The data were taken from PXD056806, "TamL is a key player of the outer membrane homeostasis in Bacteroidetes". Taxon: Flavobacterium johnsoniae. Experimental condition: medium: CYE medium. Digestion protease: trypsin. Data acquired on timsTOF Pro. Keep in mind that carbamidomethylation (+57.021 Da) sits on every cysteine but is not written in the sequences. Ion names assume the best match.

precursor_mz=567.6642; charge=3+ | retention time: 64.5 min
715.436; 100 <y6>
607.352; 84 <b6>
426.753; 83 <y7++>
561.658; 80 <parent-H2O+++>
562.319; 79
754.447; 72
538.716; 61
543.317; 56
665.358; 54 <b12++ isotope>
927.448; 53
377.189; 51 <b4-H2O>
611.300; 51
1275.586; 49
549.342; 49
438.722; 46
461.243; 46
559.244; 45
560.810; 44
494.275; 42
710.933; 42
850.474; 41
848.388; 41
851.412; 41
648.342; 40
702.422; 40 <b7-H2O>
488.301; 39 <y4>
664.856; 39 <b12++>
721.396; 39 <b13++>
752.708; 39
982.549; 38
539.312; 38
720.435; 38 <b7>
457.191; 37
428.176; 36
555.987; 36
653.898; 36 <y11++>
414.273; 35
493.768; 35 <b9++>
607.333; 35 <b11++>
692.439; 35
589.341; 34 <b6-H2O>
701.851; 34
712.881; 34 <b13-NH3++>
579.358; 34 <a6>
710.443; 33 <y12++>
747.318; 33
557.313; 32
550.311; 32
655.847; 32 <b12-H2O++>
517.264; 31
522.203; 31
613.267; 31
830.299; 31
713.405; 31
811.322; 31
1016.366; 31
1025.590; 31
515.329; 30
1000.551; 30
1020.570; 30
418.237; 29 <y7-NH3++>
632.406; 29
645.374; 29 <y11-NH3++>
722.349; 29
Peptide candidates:
  GHSIIVIEHNLDLIK | 0.98
PTMs: none
Molecular formula: C77H129N21O22
Mass error: +5.1 ppm
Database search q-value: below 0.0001